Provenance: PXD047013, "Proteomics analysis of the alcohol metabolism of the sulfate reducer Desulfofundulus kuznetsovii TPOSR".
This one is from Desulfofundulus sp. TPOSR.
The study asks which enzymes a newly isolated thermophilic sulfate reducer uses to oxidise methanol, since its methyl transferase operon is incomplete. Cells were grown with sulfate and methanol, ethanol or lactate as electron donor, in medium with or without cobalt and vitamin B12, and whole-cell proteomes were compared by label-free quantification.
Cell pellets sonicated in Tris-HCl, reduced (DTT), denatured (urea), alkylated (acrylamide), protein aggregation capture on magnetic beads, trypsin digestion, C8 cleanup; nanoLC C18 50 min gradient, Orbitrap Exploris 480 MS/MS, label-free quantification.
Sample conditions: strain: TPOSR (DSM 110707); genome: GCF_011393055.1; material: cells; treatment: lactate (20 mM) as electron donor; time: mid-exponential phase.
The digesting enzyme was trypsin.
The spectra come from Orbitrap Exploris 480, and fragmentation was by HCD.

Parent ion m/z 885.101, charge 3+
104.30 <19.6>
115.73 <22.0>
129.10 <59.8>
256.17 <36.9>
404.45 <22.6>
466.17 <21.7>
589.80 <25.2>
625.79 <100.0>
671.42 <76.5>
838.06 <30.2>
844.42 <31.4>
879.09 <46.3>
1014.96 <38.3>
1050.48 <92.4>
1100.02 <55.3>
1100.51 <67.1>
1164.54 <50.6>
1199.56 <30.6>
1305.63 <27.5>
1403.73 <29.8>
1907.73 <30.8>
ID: AAIAQVASISANDPSIGELISEAMEK with a potassium ion in place of a proton (+37.956 Da) (unlocalised) [tentative]
Neutral mass: 2652.281 Da
Annotation:
129.10: y1-H2O
256.17: b3
879.09: p-H2O(3+)
1014.96: y19(2+)
1050.48: y20(2+)
1100.02: y21(2+)
1199.56: y23(2+)
1403.73: y13